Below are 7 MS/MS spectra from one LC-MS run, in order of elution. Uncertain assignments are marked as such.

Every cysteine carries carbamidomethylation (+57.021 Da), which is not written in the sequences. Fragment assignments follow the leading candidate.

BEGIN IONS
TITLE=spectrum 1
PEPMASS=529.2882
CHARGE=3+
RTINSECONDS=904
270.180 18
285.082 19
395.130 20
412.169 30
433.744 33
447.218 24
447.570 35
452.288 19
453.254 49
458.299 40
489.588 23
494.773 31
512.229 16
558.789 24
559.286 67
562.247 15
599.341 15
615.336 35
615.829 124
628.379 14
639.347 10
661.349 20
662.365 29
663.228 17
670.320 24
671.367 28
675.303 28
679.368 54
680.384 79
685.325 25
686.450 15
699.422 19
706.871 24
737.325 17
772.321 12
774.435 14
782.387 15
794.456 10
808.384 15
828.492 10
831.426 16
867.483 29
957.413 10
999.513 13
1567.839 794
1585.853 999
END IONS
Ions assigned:
  831.426 y7
  558.789 y9^2 +ER
  615.336 y10^2 +L
  679.368 y11^2 +K
  453.254 y11^3
  599.341 b5
  452.288 b4-H2O
  433.744 b7-H2O^2
  1585.853 parent
Proposed sequence: EVKLEREEEGVLR (85%); none of these (15%)
Chemical formula: C67H116N20O24
Intensity explained: 42%
Backbone bonds with an ion: 5 of 12

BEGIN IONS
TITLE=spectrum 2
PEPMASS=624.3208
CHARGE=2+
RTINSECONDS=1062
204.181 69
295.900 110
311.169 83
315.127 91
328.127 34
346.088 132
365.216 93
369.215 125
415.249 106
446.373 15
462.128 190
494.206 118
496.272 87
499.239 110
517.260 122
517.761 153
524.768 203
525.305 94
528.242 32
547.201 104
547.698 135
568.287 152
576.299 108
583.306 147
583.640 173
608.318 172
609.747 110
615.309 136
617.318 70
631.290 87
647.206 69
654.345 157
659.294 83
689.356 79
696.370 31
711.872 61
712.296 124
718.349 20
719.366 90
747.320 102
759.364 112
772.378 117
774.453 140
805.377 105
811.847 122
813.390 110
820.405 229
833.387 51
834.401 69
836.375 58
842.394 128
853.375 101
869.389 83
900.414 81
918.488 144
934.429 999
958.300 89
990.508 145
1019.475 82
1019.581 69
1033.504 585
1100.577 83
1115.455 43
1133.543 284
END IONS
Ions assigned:
  718.349 y6
  833.387 y7 +D
  934.429 y8 +T
  1033.504 y9 +V
  517.260 y9^2
  415.249 b4
  615.309 parent-H2O^2
  346.088 internal DDD
  517.761 y9^2 isotope
Proposed sequence: LTVTDDDVIEK (50%); none of these (50%)

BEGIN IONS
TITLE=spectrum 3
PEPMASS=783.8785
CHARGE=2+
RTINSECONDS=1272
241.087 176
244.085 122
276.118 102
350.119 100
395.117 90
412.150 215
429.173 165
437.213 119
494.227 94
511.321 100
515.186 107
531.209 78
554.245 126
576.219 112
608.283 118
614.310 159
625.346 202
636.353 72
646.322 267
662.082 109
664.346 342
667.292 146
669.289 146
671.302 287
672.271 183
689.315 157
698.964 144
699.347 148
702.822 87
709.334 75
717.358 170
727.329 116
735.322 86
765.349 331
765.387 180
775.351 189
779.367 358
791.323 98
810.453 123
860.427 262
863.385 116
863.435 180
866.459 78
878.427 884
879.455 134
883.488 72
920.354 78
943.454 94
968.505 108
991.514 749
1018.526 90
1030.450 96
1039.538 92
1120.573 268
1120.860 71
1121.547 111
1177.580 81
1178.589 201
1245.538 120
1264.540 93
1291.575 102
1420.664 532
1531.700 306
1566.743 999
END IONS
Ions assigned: no ion series assigned
Proposed sequence: none found

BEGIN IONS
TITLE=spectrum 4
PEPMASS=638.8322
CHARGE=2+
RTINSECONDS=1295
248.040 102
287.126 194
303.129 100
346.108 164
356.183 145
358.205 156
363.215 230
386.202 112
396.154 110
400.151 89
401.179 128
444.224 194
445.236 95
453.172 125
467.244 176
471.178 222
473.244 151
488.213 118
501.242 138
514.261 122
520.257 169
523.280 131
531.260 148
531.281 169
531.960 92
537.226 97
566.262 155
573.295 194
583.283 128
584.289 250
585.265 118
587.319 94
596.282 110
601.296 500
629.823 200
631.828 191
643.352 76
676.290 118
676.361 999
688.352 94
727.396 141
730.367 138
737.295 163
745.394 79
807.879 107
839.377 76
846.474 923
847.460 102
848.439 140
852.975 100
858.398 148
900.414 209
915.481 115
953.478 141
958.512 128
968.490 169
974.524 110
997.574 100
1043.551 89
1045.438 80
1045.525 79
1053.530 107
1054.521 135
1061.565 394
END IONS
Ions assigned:
  676.361 y6
  846.474 y8 +GL
  974.524 y9 +Q
  1061.565 y10 +S
  531.281 y10^2
  303.129 b3 +SQS
  488.213 b5 +QG
  601.296 b6 +L
  1043.551 y10-H2O
  471.178 b5-NH3
  583.283 b6-H2O
  573.295 a6
  629.823 parent-H2O^2
  386.202 internal SQGL
  401.179 internal QSQG
Proposed sequence: SQSQGLPEFVGK (85%); none of these (15%)
Chemical formula: C56H89N15O19
Intensity explained: 40%
Backbone bonds with an ion: 5 of 11

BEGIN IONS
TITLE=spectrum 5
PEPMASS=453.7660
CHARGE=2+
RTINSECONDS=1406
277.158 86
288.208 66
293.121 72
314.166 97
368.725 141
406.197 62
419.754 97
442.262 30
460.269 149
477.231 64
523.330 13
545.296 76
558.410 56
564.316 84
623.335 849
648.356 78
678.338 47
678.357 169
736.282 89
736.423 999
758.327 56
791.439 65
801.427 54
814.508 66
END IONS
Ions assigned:
  460.269 y4
  623.335 y5 +Y
  736.423 y6 +L
  442.262 y4-H2O
  406.197 internal LYE
  477.231 internal LYEA
Proposed sequence: GILYEAIK (70%); none of these (30%)

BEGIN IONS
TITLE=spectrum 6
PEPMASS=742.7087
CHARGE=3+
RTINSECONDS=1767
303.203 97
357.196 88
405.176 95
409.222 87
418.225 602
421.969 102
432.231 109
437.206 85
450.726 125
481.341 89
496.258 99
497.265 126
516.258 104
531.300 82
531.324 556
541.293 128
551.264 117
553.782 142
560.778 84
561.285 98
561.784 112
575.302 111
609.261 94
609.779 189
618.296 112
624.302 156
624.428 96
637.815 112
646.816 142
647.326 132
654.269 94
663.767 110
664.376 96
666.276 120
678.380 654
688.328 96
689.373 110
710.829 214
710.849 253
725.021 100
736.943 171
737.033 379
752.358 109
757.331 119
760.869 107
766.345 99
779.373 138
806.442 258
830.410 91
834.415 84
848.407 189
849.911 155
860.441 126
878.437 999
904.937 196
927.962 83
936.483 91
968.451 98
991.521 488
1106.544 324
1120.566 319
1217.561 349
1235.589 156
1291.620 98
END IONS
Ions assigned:
  678.380 y6
  806.442 y7 +Q
  991.521 y9 +NA
  496.258 y9^2
  1120.566 y10 +E
  560.778 y10^2
  1106.544 b10
  553.782 b10^2
  1235.589 b11 +E
  618.296 b11^2
  710.849 b13^2 +NA
  860.441 y8-NH3
  1217.561 y11-NH3
  609.779 b11-NH3^2
  766.345 b14-NH3^2
  737.033 parent-NH3^3
  561.285 y10^2 isotope
  561.784 y10^2 2nd isotope
Proposed sequence: LKSVWGFSSNENAQASPYIK (50%); none of these (50%)

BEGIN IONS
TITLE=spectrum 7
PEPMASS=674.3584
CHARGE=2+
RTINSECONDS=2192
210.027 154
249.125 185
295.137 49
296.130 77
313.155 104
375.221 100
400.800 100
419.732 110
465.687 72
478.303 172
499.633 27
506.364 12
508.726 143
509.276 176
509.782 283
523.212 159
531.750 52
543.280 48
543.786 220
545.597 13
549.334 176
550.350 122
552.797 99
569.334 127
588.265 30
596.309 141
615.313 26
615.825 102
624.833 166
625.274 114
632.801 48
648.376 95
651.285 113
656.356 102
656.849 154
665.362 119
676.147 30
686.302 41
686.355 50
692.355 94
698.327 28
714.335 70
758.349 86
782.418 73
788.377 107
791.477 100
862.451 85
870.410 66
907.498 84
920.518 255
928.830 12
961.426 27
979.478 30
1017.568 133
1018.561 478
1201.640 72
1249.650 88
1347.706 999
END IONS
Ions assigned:
  478.303 y4
  549.334 y5 +A
  791.477 y7 +EI
  920.518 y8 +E
  1017.568 y9 +P
  509.276 y9^2
  552.797 y10^2 +S
  596.309 y11^2 +S
  624.833 y12^2 +G
  686.302 b7
  870.410 b9 +IA
  543.786 y10-H2O^2
  615.825 y12-H2O^2
  313.155 b4-H2O
  665.362 parent-H2O^2
Proposed sequence: VGSSPEEIAAFLK (99%)
Chemical formula: C61H98N14O20
Intensity explained: 30%
Backbone bonds with an ion: 9 of 12

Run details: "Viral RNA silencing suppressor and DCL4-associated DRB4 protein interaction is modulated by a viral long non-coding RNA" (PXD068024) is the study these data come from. The sample was sourced from Nicotiana benthamiana. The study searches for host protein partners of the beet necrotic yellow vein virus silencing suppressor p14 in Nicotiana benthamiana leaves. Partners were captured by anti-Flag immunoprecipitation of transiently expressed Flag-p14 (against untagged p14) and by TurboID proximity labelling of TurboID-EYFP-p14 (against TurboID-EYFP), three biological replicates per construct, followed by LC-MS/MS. The sample: material: leaf; treatment: TurboID-EYFP-p14 (bait); extract: streptavidin enrichment of biotinylated proteins; dose: 200 µM biotin; time: 40 h post-infiltration plus 6 h biotin; method: timsTOF Pro 2, DDA. Protein cleavage by trypsin.